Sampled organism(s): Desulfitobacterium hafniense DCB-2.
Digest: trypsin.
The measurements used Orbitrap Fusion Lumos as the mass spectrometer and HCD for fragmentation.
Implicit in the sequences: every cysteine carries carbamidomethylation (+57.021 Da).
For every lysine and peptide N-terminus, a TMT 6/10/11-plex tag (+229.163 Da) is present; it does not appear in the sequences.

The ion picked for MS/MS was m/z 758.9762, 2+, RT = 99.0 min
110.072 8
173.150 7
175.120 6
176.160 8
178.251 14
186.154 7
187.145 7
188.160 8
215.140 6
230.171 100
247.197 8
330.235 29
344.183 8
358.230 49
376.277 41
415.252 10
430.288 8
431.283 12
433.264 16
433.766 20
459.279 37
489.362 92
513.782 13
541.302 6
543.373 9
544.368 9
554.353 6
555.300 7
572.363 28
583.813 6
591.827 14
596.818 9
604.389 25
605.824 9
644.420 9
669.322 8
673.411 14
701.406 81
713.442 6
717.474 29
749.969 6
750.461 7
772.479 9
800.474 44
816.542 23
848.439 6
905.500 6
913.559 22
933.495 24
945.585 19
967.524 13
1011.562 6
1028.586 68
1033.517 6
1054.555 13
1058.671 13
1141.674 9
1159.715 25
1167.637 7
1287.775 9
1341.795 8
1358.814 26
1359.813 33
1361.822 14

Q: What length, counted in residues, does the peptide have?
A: Residue count: 9.

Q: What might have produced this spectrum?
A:
- QTLEVLDLK: firm, 99%

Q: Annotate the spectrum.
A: intact tag = 230.171, y2+ = 489.362, b4+ = 701.406, b7+ = 1028.586, b1+ = 358.230, b5+ = 800.474, y1+ = 376.277, b2+ = 459.279, y4+ = 717.474, a1+ = 330.235, b3+ = 572.363, y3+ = 604.389, y8+ = 1159.715, y5+ = 816.542, b6+ = 913.559, y6+ = 945.585, a4+ = 673.411, y7+ = 1058.671, a2+ = 431.283, b8+ = 1141.674, a5+ = 772.479, a3+ = 544.368, internal TLE = 344.183, parent-NH3++ = 750.461, internal TL-CO = 187.145, internal TL = 215.140, b7-NH3+ = 1011.562, parent-H2O++ = 749.969, b3-H2O+ = 554.353

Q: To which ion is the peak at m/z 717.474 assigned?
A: m/z 717.474 corresponds to y4+, i.e. the last 4 residues (LDLK), charge 1+.

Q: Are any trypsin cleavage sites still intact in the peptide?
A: Missed sites: 0.

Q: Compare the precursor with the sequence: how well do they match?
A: Against the calculated m/z of 758.9712, the error is +6.6 ppm.